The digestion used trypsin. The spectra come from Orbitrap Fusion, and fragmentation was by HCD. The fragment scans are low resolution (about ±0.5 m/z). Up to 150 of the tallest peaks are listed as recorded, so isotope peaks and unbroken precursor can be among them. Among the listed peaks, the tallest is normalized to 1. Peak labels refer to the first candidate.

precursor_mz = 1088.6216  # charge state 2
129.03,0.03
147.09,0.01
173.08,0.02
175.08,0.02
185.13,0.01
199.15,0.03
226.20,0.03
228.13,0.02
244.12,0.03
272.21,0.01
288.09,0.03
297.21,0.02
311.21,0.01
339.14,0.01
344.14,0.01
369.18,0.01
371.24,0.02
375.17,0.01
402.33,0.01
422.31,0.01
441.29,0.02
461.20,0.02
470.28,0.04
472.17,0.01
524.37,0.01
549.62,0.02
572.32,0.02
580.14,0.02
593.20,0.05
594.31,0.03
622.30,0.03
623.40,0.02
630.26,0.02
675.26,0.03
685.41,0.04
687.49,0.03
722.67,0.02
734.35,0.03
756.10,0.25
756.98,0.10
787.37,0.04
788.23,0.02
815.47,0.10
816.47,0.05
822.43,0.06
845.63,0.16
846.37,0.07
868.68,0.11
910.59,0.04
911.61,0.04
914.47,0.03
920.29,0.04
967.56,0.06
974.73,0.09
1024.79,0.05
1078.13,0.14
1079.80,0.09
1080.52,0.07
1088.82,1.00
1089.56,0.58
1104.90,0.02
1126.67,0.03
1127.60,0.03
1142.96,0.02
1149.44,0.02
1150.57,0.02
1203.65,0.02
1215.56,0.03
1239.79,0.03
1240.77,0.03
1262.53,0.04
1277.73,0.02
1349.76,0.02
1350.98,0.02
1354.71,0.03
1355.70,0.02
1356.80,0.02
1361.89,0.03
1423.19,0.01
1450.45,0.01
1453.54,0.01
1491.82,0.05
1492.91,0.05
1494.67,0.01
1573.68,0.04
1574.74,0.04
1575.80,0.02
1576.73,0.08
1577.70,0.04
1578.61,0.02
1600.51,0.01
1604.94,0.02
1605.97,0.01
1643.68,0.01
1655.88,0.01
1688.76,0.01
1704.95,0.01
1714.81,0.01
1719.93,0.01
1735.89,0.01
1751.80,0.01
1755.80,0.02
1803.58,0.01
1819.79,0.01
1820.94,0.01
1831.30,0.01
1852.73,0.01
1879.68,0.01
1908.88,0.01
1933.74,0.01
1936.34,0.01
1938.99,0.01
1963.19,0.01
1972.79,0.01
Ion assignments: 147.09 [y1]; 244.12 [y2]; 815.47 [y8]; 914.47 [y9]; 1126.67 [y11]; 1239.79 [y12]; 1354.71 [y13]; 1491.82 [y14]; 1604.94 [y15]; 974.73 [y18^2]; 572.32 [b5]; 685.41 [b6]; 822.43 [b7]; 1361.89 [b12]; 129.03 [y1-18]; 226.20 [y2-18]; 339.14 [b3-18]; 920.29 [b8-17]; 1079.80 [p-18^2]; 816.47 [y8 13C]; 1127.60 [y11 13C]; 1355.70 [y13 13C]; 1492.91 [y14 13C]; 1605.97 [y15 13C]
Likeliest peptide: LDKSQIHDIVLVGGSTRIPK [very high]
Elemental formula: C96H166N28O29; Theoretical neutral mass: 2175.2376 Da; Error: -4.1 ppm; Intensity explained: 19%; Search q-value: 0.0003